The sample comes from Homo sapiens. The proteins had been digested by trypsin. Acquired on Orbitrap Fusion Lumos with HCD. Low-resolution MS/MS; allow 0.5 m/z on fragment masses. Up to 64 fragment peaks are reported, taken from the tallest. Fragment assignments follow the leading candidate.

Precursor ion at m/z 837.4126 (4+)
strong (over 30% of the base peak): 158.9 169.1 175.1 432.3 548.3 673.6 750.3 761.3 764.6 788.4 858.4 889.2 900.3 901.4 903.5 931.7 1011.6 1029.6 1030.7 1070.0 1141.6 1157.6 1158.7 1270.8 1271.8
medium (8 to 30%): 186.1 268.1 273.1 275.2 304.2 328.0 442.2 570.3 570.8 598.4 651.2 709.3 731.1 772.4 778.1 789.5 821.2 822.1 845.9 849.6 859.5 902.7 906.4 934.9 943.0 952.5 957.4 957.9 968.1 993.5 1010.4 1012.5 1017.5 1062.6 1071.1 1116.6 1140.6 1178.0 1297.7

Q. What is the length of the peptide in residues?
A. The peptide is 29 residues long.

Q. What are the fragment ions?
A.
y_1 +R 175.1
y_2 +E 304.2
y_3 +K 432.3
y_5 +QL 673.6
y_6 +D 788.4
y_7 +I 901.4
y_8 +Q 1029.6
y_9 +Q 1157.6
y_10 +L 1270.8
y_15^2+ 952.5
y_16^2+ +D 1010.4
y_25^3+ 993.5
b_2 +SA 158.9
b_3 +N 273.1
b_10 1017.5
b_17^2+ 900.3
b_18^2+ +N 957.4
b_25^3+ 934.9
y_9-NH3 1140.6
y_6 isotope 789.5
y_8 isotope 1030.7

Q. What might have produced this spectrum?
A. {"SANPAVSKDFSSHDEINNYLQQIDQLKER": 0.99}

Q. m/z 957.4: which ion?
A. Ion b_18^2+ is the peak at m/z 957.4: the first 18 residues (SANPAVSKDFSSHDEINN), charge 2+.

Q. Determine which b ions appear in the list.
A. b2, b3, b10, b17, b18 and b25.

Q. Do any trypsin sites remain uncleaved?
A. 2; cleavage was missed after K8 and K27.